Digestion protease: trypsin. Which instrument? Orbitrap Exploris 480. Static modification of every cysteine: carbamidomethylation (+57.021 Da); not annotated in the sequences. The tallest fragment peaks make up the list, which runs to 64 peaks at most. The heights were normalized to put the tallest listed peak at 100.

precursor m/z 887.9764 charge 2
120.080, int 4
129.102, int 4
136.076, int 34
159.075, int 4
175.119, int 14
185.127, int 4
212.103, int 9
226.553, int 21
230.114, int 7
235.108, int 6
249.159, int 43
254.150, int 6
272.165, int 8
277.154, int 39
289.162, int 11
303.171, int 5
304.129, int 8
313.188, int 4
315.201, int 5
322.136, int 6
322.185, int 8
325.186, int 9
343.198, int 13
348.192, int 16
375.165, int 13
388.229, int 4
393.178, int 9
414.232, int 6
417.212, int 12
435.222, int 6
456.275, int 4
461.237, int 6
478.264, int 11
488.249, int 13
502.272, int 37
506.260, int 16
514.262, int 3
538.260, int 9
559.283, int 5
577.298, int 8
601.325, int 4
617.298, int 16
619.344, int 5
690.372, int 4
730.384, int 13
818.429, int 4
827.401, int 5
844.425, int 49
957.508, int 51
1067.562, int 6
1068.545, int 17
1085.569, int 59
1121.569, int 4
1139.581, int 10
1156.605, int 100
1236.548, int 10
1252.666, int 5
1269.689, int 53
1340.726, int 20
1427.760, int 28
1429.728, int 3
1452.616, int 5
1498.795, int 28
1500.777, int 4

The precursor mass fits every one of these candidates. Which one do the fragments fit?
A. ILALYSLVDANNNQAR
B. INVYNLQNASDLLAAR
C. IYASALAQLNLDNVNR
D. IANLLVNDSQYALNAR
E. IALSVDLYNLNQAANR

Option C. A count of matched b and y ions gives 2 for A, 1 for B, 19 for C, 2 for D and 3 for E.

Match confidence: 99%
Fragment ions: Y immonium (136.076) | int. AS (159.075) | y1 (175.119) | int. AL (185.127) | int. ASA-H2O (212.103) | int. ASA (230.114) | int. YA (235.108) | a2 (249.159) | b2 (277.154) | y2 (289.162) | int. LAQ (313.188) | int. ASAL (343.198) | b3 (348.192) | y3 (388.229) | int. YASA (393.178) | b4-H2O (417.212) | b4 (435.222) | a5 (478.264) | b5-H2O (488.249) | y4 (502.272) | b5 (506.260) | y5 (617.298) | b6 (619.344) | y6 (730.384) | y7-NH3 (827.401) | y7 (844.425) | y8 (957.508) | y9-H2O (1067.562) | y9-NH3 (1068.545) | y9 (1085.569) | y10-NH3 (1139.581) | y10 (1156.605) | y11-NH3 (1252.666) | y11 (1269.689) | y12 (1340.726) | y13 (1427.760) | y14 (1498.795)